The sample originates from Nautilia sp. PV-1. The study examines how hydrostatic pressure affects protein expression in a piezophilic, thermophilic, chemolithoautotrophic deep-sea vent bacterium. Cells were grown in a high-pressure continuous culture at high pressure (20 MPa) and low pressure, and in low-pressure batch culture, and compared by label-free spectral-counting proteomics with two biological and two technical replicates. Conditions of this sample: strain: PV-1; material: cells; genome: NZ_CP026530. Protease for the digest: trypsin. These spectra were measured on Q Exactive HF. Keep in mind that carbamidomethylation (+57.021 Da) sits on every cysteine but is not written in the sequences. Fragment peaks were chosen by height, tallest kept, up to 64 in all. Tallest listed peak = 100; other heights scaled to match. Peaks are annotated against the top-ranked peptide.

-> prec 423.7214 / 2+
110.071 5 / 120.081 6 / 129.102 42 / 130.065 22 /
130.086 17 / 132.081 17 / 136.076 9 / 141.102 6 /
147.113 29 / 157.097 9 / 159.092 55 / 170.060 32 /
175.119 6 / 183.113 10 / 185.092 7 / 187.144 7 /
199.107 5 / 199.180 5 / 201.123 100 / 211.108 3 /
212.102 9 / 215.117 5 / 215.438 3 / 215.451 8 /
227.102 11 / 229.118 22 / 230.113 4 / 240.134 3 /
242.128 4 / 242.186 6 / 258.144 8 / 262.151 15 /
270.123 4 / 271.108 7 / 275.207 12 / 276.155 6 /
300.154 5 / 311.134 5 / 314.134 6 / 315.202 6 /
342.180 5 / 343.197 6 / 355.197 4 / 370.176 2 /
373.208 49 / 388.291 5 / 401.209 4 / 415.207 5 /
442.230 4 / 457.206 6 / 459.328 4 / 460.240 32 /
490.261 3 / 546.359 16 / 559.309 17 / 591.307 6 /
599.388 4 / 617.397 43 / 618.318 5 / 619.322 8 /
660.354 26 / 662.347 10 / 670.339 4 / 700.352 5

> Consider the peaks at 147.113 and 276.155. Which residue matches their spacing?
The step is 129.042; glutamate (E) has residue mass 129.043 and matches it.

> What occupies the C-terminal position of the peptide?
Lysine, i.e. K.

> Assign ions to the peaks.
y1-H2O	129.102
y1-NH3	130.086
y1	147.113
imm W	159.092
y2-H2O	258.144
b2-H2O	270.123
y2	276.155
SPE internal	314.134
y3-H2O	355.197
y3	373.208
precursor-NH3++	415.207
y4-H2O	442.230
y4	460.240
y5	559.309
y6	660.354

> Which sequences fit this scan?
WTVSPEK
Confidence in the match: 0.99
Competing matches: none

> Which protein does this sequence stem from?
Argininosuccinate synthase (argG, B9LA09, Nautilia profundicola), residues 205 to 211.

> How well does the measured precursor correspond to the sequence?
The calculated m/z equals 423.7214; accordingly, the error equals -0.1 ppm.